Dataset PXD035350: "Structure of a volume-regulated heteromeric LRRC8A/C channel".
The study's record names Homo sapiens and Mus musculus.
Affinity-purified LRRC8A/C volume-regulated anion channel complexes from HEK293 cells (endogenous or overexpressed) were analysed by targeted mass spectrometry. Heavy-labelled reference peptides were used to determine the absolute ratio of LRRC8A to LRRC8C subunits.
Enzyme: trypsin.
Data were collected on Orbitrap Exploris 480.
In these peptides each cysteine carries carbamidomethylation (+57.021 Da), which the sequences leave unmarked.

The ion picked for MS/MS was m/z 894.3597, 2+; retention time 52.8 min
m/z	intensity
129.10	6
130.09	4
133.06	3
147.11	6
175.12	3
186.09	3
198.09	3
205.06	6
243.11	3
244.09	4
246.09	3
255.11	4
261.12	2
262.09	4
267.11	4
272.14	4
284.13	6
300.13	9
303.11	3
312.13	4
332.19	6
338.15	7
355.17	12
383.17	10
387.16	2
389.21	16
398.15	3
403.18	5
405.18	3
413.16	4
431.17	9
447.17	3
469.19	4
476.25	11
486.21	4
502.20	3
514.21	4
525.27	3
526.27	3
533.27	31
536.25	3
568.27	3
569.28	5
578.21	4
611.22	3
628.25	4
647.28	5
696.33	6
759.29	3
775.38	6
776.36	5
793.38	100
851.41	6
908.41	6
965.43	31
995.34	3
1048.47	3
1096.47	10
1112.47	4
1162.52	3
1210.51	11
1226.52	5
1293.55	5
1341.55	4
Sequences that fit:
* MGGGGAM(+15.99)NMGDPYGSGGQK: toss-up, 55%
* M(+15.99)GGGGAMNMGDPYGSGGQK: toss-up, 40%
The peaks do not settle the modification site.
Source protein: Splicing factor, proline- and glutamine-rich (SFPQ, P23246)
Position in protein: 612-630
Measured neutral mass: 1786.705 Da
Marked peaks (best match):
129.10	6	y1-H2O
130.09	4	y1-NH3
133.06	3	unknown
147.11	6	y1
175.12	3	unknown
186.09	3	internal-GQ
198.09	3	unknown
205.06	6	unknown
243.11	3	internal-GGQ
244.09	4	unknown
246.09	3	b3
255.11	4	unknown
261.12	2	internal-PY
262.09	4	internal-M(+15.99)N
267.11	4	unknown
272.14	4	unknown
284.13	6	unknown
300.13	9	unknown
303.11	3	b4
312.13	4	unknown
332.19	6	y3
338.15	7	unknown
355.17	12	unknown
383.17	10	unknown
387.16	2	unknown
389.21	16	y4
398.15	3	unknown
403.18	5	a6
405.18	3	internal-PYGS
413.16	4	b6-H2O
431.17	9	b6
447.17	3	unknown
469.19	4	unknown
476.25	11	y5
486.21	4	unknown
502.20	3	unknown
514.21	4	b7-CH4SO
525.27	3	unknown
526.27	3	unknown
533.27	31	y6
536.25	3	unknown
568.27	3	unknown
569.28	5	unknown
578.21	4	b7
611.22	3	unknown
628.25	4	b8-CH4SO
647.28	5	unknown
696.33	6	y7
759.29	3	b9-CH4SO
775.38	6	y8-H2O
776.36	5	y8-NH3
793.38	100	y8
851.41	6	unknown
908.41	6	y9
965.43	31	y10
995.34	3	b11
1048.47	3	unknown
1096.47	10	y11
1112.47	4	unknown
1162.52	3	unknown
1210.51	11	y12
1226.52	5	unknown
1293.55	5	y13-CH4SO
1341.55	4	unknown